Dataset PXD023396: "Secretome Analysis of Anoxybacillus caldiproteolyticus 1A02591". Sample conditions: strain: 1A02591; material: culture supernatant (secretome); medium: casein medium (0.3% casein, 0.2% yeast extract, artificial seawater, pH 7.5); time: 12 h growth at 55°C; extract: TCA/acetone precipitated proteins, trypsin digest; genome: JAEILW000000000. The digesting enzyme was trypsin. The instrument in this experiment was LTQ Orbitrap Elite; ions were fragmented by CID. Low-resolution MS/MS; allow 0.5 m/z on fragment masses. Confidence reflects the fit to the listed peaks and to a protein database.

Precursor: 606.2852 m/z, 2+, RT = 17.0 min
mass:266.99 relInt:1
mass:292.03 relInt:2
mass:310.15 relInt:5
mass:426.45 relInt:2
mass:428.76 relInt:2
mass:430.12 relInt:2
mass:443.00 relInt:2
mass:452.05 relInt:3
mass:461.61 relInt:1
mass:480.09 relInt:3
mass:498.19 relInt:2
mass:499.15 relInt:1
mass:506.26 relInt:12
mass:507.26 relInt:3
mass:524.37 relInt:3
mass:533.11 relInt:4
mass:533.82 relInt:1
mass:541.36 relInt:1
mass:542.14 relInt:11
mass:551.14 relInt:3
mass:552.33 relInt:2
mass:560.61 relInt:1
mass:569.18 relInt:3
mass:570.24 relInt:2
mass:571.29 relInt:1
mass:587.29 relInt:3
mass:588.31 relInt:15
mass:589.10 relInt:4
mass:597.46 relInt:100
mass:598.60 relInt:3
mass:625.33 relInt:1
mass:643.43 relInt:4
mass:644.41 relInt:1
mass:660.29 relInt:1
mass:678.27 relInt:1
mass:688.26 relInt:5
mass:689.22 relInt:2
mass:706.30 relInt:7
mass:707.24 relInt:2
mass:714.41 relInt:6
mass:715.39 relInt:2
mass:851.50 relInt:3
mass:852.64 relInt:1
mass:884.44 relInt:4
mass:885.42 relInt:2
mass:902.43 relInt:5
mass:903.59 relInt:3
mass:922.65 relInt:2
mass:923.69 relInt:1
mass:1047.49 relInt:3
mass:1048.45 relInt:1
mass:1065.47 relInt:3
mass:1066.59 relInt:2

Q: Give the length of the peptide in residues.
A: Number of residues: 10.

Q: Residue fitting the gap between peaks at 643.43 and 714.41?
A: Spacing 70.98 -> alanine (A), residue mass 71.04.

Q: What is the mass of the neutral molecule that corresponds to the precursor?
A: Computed: 1210.556 Da. Method: (m/z − 1.00728) × 2.

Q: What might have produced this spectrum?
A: EC[Carbamidomethyl]AHAHPVYK
Probability: 99%

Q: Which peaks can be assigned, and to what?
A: 310.15: y_2; 480.09: b_4-H2O; 498.19: b_4; 506.26: y_4; 507.26: y_4 isotope; 542.14: y_9++; 551.14: b_5-H2O; 569.18: b_5; 597.46: p-H2O++; 643.43: y_5; 644.41: y_5 isotope; 688.26: b_6-H2O; 689.22: b_6-H2O isotope; 706.30: b_6; 707.24: b_6 isotope; 714.41: y_6; 715.39: y_6 isotope; 851.50: y_7; 852.64: y_7 isotope; 884.44: b_8-H2O; 885.42: b_8-H2O isotope; 902.43: b_8; 903.59: b_8 isotope; 922.65: y_8; 923.69: y_8 isotope; 1047.49: b_9-H2O; 1048.45: b_9-H2O isotope

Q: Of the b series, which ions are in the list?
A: b4, b5, b6 and b8.